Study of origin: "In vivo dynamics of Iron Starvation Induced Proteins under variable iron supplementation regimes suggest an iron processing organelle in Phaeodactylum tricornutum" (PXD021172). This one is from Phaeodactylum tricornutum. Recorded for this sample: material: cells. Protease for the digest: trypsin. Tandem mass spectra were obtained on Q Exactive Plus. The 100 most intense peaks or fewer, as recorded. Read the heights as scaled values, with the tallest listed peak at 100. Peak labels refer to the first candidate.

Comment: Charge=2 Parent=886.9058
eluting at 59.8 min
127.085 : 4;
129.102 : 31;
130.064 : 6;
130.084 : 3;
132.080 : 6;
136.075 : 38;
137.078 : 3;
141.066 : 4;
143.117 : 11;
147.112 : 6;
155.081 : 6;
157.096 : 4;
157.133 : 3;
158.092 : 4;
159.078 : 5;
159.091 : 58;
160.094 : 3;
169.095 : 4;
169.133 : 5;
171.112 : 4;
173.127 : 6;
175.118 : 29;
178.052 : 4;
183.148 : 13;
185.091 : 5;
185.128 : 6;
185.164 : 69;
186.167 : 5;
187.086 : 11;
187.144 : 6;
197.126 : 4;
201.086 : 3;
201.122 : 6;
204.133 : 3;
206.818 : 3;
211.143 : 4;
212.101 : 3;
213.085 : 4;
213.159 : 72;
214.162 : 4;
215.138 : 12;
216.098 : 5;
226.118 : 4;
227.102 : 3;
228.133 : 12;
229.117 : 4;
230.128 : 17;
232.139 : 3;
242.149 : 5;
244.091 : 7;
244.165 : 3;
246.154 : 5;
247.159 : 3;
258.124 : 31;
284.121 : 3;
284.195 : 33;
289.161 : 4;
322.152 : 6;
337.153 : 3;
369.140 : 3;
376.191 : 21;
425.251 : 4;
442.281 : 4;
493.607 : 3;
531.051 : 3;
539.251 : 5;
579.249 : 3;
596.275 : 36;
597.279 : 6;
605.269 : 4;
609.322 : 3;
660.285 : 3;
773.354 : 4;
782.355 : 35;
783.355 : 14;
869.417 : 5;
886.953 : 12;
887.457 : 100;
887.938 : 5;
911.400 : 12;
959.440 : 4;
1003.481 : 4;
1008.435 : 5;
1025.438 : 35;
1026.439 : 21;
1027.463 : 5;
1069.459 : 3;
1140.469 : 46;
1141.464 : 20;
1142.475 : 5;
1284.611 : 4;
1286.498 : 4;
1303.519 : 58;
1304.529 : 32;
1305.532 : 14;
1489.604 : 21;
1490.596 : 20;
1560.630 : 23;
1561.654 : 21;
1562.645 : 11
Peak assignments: y1 at 175.12, y2 at 289.16, y3 at 376.19, y4 at 539.25, y5 at 596.28, y6 at 782.36, y7 at 911.40, y8 at 1025.44, y9 at 1140.47, y10 at 1303.52, y11 at 1489.60, y12 at 1560.63, b2 at 213.16, b3 at 284.20, y1-NH3 at 158.09, y5-NH3 at 579.25, y10-NH3 at 1286.50, a2 at 185.16, int(IA-CO) at 157.13, int(IA) at 185.13, int(NE-CO) at 216.10, int(AW-CO) at 230.13, int(NE) at 244.09, int(AW) at 258.12, immonium Y at 136.08, immonium W at 159.09, immonium Y isotope at 137.08, immonium W isotope at 160.09, a2 isotope at 186.17, b2 isotope at 214.16, y5 isotope at 597.28, y6 isotope at 783.36, y8 isotope at 1026.44, y9 isotope at 1141.46, y9 2nd isotope at 1142.48, y10 isotope at 1304.53, y10 2nd isotope at 1305.53, y11 isotope at 1490.60
Peptide call: VIAWYDNEWGYSNR
Match probability: 0.99
Close rivals: none
Formula: C82H109N21O24
Theoretical neutral mass: 1771.7954 Da
Error: +0.9 ppm
Organism: Phaeodactylum tricornutum
Neutral mass: 1771.797 Da
Order not shown by the fragments: V1-I2